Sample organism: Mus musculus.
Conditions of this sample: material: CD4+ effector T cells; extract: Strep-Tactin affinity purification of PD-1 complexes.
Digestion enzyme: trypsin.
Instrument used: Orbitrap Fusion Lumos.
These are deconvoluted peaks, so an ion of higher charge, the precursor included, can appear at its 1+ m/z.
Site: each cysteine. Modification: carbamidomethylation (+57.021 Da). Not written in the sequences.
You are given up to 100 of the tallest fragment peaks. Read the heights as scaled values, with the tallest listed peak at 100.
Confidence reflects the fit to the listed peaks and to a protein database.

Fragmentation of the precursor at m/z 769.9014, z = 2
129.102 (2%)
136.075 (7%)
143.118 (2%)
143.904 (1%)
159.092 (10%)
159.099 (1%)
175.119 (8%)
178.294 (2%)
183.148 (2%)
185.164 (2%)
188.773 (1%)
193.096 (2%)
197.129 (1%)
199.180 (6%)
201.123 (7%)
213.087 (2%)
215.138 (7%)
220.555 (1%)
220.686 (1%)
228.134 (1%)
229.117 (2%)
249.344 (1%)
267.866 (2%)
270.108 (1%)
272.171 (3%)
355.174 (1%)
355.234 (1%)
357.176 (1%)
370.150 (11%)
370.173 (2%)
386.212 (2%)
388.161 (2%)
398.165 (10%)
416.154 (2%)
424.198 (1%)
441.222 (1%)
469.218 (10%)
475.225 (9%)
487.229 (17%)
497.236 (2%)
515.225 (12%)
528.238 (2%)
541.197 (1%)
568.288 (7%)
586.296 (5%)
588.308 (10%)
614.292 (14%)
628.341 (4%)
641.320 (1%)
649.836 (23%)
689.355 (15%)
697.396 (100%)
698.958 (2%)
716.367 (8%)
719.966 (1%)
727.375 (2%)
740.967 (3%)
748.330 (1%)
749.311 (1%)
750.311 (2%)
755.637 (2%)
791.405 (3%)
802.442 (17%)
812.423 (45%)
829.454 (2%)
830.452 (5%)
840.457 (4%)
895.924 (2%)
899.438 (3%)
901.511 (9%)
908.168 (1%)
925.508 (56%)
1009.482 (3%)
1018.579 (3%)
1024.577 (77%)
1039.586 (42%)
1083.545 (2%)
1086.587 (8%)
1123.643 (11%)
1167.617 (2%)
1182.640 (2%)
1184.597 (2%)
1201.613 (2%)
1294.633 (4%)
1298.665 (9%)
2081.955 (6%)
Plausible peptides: {"GGS[Formyl]WVVIDPTINPR": "65%", "[Formyl]-GGSWVVIDPTINPR": "20%", "another sequence or form": "15%"}
Protein: Acetyl-CoA carboxylase 1 (Acaca, Q5SWU9)
Labelled peaks (best match): 175.119 [y1], 272.171 [y2], 386.212 [y3], 697.396 [y6], 812.423 [y7], 925.508 [y8], 1024.577 [y9], 1123.643 [y10], 416.154 [b4], 515.225 [b5], 614.292 [b6], 727.375 [b7], 388.161 [a4], 487.229 [a5], 586.296 [a6], 197.129 [internal TI-H2O], 201.123 [internal ID-CO], 213.087 [internal DP], 215.138 [internal TI], 228.134 [internal IN], 229.117 [internal ID], 159.092 [W immonium]